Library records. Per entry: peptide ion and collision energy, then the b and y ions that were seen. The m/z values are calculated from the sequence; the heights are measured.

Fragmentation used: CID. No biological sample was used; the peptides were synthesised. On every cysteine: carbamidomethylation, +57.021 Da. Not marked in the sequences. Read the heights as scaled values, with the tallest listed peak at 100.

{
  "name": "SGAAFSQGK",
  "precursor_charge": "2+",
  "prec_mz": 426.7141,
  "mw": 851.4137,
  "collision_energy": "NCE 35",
  "peaks": {"145.061": [13, "b2+"], "147.113": [2, "y1+"], "204.134": [6, "y2+"], "210.116": [1, "y4++"], "216.098": [41, "b3+"], "283.650": [2, "y5++"], "287.135": [34, "b4+"], "319.169": [2, "y6++"], "332.193": [7, "y3+"], "354.687": [18, "y7++"], "383.198": [4, "y8++"], "419.225": [47, "y4+"], "434.203": [9, "b5+"], "521.235": [3, "b6+"], "566.293": [100, "y5+"], "637.330": [64, "y6+"], "649.294": [4, "b7+"], "706.315": [4, "b8+"], "708.367": [21, "y7+"], "765.389": [3, "y8+"]}
}

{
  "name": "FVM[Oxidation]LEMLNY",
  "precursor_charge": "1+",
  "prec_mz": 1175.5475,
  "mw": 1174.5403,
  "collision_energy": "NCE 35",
  "peaks": {"394.180": [3, "b3+"], "409.208": [1, "y3+"], "507.264": [4, "b4+"], "540.249": [1, "y4+"], "636.306": [18, "b5+"], "669.291": [2, "y5+"], "767.347": [37, "b6+"], "782.375": [2, "y6+"], "880.431": [100, "b7+"], "929.411": [8, "y7+"], "994.474": [61, "b8+"], "1028.479": [1, "y8+"]}
}

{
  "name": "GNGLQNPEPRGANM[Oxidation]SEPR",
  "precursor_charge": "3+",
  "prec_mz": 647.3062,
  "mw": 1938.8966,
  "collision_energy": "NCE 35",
  "peaks": {"201.111": [1, "y3++"], "229.093": [1, "b3+"], "272.172": [7, "y2+"], "318.145": [1, "y5++"], "342.177": [3, "b4+"], "375.166": [1, "y6++"], "401.214": [1, "y3+"], "410.685": [1, "y7++"], "439.195": [1, "y8++"], "470.236": [2, "b5+"], "488.246": [1, "y4+"], "517.246": [1, "y9++"], "532.268": [1, "b10++"], "565.772": [42, "y10++"], "584.279": [5, "b6+"], "596.297": [1, "b12++"], "630.294": [8, "y11++"], "678.820": [100, "y12++"], "681.331": [1, "b7+"], "735.841": [58, "y13++"], "749.325": [1, "y6+"], "799.871": [65, "y14++"], "810.374": [2, "b8+"], "820.362": [1, "y7+"], "834.873": [6, "b16++"], "856.413": [9, "y15++"], "877.383": [1, "y8+"], "883.400": [1, "b17++"], "884.923": [14, "y16++"], "907.427": [1, "b9+"], "941.945": [1, "y17++"], "1063.528": [1, "b10+"], "1120.549": [1, "b11+"], "1130.537": [1, "y10+"], "1191.587": [1, "b12+"], "1305.629": [1, "b13+"]}
}

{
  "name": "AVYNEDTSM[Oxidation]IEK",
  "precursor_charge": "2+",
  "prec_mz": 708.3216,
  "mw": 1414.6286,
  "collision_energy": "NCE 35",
  "peaks": {"276.155": [4, "y2+"], "334.176": [3, "b3+"], "389.239": [6, "y3+"], "420.194": [1, "y7++"], "448.219": [3, "b4+"], "484.716": [1, "y8++"], "536.275": [5, "y4+"], "541.737": [1, "y9++"], "577.262": [9, "b5+"], "623.269": [100, "y10++"], "623.307": [100, "y5+"], "672.803": [2, "y11++"], "692.289": [3, "b6+"], "724.355": [10, "y6+"], "793.336": [3, "b7+"], "839.382": [30, "y7+"], "880.368": [1, "b8+"], "968.424": [17, "y8+"], "1027.404": [3, "b9+"], "1082.467": [20, "y9+"], "1140.488": [4, "b10+"], "1245.530": [12, "y10+"], "1269.530": [7, "b11+"], "1344.599": [1, "y11+"]}
}

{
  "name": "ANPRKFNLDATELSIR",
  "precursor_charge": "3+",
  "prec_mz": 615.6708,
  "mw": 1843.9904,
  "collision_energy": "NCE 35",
  "peaks": {"175.119": [1, "y1+"], "186.087": [5, "b2+"], "188.121": [1, "y3++"], "220.124": [1, "b4++"], "283.140": [1, "b3+"], "284.172": [1, "b5++"], "288.203": [4, "y2+"], "309.184": [1, "y5++"], "357.706": [3, "b6++"], "375.235": [18, "y3+"], "395.227": [1, "y7++"], "414.727": [5, "b7++"], "439.241": [3, "b4+"], "488.319": [52, "y4+"], "509.282": [3, "y9++"], "528.783": [36, "b9++"], "564.301": [14, "b10++"], "566.304": [2, "y10++"], "567.336": [11, "b5+"], "617.362": [3, "y5+"], "639.838": [1, "y11++"], "679.347": [17, "b12++"], "703.886": [4, "y12++"], "714.405": [8, "b6+"], "718.409": [76, "y6+"], "735.889": [7, "b13++"], "779.405": [5, "b14++"], "781.936": [2, "y13++"], "789.446": [83, "y7+"], "828.448": [6, "b7+"], "830.462": [100, "y14++"], "835.947": [4, "b15++"], "887.484": [6, "y15++"], "904.473": [56, "y8+"], "941.532": [3, "b8+"], "1017.557": [9, "y9+"], "1056.558": [3, "b9+"], "1127.596": [2, "b10+"], "1131.600": [2, "y10+"], "1228.643": [1, "b11+"], "1278.669": [1, "y11+"], "1406.764": [1, "y12+"]}
}

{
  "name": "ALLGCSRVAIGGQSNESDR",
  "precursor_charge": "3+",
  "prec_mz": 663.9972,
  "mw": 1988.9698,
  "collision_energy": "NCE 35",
  "peaks": {"290.146": [5, "y2+"], "298.213": [11, "b3+"], "310.635": [2, "y5++"], "354.151": [4, "y6++"], "355.234": [7, "b4+"], "377.178": [10, "y3+"], "379.703": [5, "b7++"], "418.181": [9, "y7++"], "429.237": [13, "b8++"], "446.691": [6, "y8++"], "464.755": [44, "b9++"], "475.202": [21, "y9++"], "506.221": [15, "y4+"], "515.265": [10, "b5+"], "521.297": [45, "b10++"], "531.744": [31, "y10++"], "549.808": [38, "b11++"], "567.263": [16, "y11++"], "578.319": [25, "b12++"], "602.297": [36, "b6+"], "620.263": [29, "y5+"], "642.348": [68, "b13++"], "685.864": [15, "b14++"], "694.847": [6, "y13++"], "707.295": [43, "y6+"], "738.363": [26, "y14++"], "742.886": [7, "b15++"], "758.398": [19, "b7+"], "807.407": [13, "b16++"], "818.379": [29, "y15++"], "835.354": [20, "y7+"], "846.890": [57, "y16++"], "850.923": [13, "b17++"], "857.466": [20, "b8+"], "892.375": [34, "y8+"], "903.432": [100, "y17++"], "908.436": [12, "b18++"], "928.503": [34, "b9+"], "949.397": [61, "y9+"], "1041.587": [20, "b10+"], "1062.481": [13, "y10+"], "1098.609": [9, "b11+"], "1133.518": [3, "y11+"], "1155.630": [3, "b12+"], "1232.587": [1, "y12+"], "1283.689": [1, "b13+"]}
}

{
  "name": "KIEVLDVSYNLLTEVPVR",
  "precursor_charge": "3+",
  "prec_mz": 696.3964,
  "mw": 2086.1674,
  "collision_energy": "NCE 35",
  "peaks": {"242.186": [1, "b2+"], "274.187": [1, "y2+"], "292.194": [1, "b5++"], "300.179": [1, "y5++"], "350.703": [3, "y6++"], "371.229": [90, "b3+"], "371.240": [90, "y3+"], "399.242": [1, "b7++"], "407.245": [4, "y7++"], "442.758": [1, "b8++"], "463.787": [2, "y8++"], "470.297": [100, "b4+"], "470.309": [100, "y4+"], "520.809": [2, "y9++"], "524.290": [2, "b9++"], "581.311": [21, "b10++"], "583.381": [13, "b5+"], "599.351": [50, "y5+"], "602.340": [3, "y10++"], "637.853": [76, "b11++"], "645.856": [9, "y11++"], "698.408": [1, "b6+"], "700.399": [2, "y6+"], "744.919": [31, "b13++"], "752.904": [5, "y13++"], "797.477": [18, "b7+"], "809.440": [60, "b14++"], "809.446": [60, "y14++"], "813.483": [53, "y7+"], "858.975": [88, "b15++"], "858.980": [88, "y15++"], "884.509": [6, "b8+"], "907.501": [3, "b16++"], "923.501": [1, "y16++"], "926.567": [5, "y8+"], "957.035": [9, "b17++"], "980.044": [1, "y17++"], "1040.610": [3, "y9+"], "1047.572": [5, "b9+"], "1161.615": [12, "b10+"], "1203.673": [1, "y10+"], "1274.699": [10, "b11+"], "1290.705": [1, "y11+"], "1387.783": [2, "b12+"], "1389.774": [1, "y12+"], "1488.831": [1, "b13+"], "1504.801": [1, "y13+"], "1617.873": [1, "b14+"], "1617.885": [1, "y14+"]}
}

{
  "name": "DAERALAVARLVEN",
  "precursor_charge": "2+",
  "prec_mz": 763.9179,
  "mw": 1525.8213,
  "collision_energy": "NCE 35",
  "peaks": {"262.103": [1, "y2+"], "316.114": [1, "b3+"], "361.172": [1, "y3+"], "364.190": [1, "b7++"], "413.725": [1, "b8++"], "436.253": [1, "y8++"], "449.243": [1, "b9++"], "472.215": [6, "b4+"], "474.256": [1, "y4+"], "527.294": [11, "b10++"], "543.252": [2, "b5+"], "583.836": [4, "b11++"], "606.365": [24, "y11++"], "630.357": [2, "y5+"], "633.370": [9, "b12++"], "656.336": [4, "b6+"], "670.886": [2, "y12++"], "697.891": [100, "b13++"], "701.394": [7, "y6+"], "727.373": [6, "b7+"], "800.462": [5, "y7+"], "826.442": [10, "b8+"], "871.500": [8, "y8+"], "897.479": [4, "b9+"], "984.584": [6, "y9+"], "1053.580": [1, "b10+"], "1055.621": [10, "y10+"], "1166.664": [1, "b11+"], "1211.722": [1, "y11+"], "1265.732": [1, "b12+"]}
}